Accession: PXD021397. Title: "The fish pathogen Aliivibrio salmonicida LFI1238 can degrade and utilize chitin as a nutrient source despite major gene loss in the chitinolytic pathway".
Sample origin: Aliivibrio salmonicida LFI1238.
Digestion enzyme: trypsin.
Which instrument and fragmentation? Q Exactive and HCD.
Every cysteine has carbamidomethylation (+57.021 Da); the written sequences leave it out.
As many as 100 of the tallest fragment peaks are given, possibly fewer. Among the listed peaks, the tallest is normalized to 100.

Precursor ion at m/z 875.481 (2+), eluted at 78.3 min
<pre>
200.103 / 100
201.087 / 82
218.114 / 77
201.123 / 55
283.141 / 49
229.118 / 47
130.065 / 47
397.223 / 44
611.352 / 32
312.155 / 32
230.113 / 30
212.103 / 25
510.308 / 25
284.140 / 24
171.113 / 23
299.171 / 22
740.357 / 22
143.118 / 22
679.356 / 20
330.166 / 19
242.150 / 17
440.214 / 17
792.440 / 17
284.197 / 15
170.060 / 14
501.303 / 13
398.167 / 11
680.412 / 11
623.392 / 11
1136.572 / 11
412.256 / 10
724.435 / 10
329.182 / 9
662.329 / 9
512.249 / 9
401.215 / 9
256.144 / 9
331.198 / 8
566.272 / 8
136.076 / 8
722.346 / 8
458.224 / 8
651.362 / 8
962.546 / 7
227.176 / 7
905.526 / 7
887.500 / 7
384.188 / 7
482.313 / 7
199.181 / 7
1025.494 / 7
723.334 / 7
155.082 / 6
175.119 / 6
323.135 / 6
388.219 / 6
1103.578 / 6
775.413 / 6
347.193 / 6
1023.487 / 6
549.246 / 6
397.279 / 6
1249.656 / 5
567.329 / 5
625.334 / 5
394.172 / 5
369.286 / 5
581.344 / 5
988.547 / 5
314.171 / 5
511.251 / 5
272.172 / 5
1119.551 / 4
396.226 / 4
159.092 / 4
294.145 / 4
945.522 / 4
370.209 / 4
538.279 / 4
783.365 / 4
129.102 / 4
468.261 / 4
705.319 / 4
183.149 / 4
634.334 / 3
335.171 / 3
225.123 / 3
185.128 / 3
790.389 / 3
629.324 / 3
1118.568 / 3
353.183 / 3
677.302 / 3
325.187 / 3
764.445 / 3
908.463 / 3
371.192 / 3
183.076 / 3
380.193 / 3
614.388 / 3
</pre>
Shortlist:
1. DLTQPNAPWLIIGIQA [99%]
Mods: none
Elemental formula: C81H128N20O23
Matched intensity: 59%
Bond coverage: 10 of 15
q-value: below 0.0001
Source protein: Transport protein (VSAL_I1004, B6EIP5)
Location: 301-316
Neutral mass: 1748.947 Da
Order not fixed by the main ion series: D1-L2, P5-A7, P8-W9, Q15-A16
Matched peaks: 218.114 [y2 +QA]; 331.198 [y3 +I]; 388.219 [y4 +G]; 501.303 [y5 +I]; 614.388 [y6 +I]; 229.118 [b2 +DL]; 330.166 [b3 +T]; 458.224 [b4 +Q]; 740.357 [b7 +PNA]; 1023.487 [b9 +PW]; 1136.572 [b10 +L]; 1249.656 [b11 +I]; 200.103 [y2-H2O]; 201.087 [y2-NH3]; 314.171 [y3-NH3]; 370.209 [y4-H2O]; 371.192 [y4-NH3]; 312.155 [b3-H2O]; 440.214 [b4-H2O]; 722.346 [b7-H2O]; 723.334 [b7-NH3]; 1118.568 [b10-H2O]; 1119.551 [b10-NH3]; 201.123 [a2]; 283.141 [PNA internal]; 284.197 [IIG internal]; 299.171 [GIQ internal]; 380.193 [PNAP internal]; 397.223 [PWL internal]; 397.279 [LIIG internal]; 412.256 [IGIQ internal]; 468.261 [APWL internal]; 510.308 [PWLI internal]; 566.272 [PNAPW internal]; 623.392 [PWLII internal]; 679.356 [PNAPWL internal]; 680.412 [PWLIIG internal]; 159.092 [W immonium]